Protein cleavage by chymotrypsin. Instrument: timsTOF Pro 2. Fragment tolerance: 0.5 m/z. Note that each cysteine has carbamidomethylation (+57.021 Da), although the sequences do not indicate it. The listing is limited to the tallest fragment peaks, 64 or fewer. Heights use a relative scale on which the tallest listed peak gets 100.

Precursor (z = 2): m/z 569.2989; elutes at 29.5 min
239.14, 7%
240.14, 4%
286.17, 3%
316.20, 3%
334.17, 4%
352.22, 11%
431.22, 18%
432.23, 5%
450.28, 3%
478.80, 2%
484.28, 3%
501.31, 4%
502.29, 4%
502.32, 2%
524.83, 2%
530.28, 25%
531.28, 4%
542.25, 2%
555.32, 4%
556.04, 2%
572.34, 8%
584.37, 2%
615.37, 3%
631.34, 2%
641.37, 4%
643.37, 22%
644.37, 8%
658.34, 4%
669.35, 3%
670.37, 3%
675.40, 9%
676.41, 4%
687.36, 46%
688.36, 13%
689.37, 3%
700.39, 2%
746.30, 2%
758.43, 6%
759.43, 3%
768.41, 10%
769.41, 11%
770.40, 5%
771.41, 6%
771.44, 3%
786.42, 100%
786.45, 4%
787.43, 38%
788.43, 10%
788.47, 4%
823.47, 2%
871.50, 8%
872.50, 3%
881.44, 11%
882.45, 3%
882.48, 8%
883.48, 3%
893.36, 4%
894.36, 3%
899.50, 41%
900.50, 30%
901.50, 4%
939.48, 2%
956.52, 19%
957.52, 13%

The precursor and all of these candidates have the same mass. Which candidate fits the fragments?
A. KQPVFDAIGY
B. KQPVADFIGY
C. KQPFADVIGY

Candidate C.

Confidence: 99%
Peak labels: {"b7": 786.42, "b6": 687.36, "b8": 899.50, "b8 13C": 900.50, "b9": 956.52, "b6 13C": 688.36, "b9 13C": 957.52, "y8": 881.44, "y3": 352.22, "b7-NH3": 769.41, "b7-H2O": 768.41, "b5": 572.34, "a8": 871.50, "a7": 758.43, "b7-NH3 13C": 770.40, "y3-H2O": 334.17, "b5-NH3": 555.32, "b4": 501.31, "b6-H2O": 669.35, "b4-NH3": 484.28, "b9-NH3": 939.48}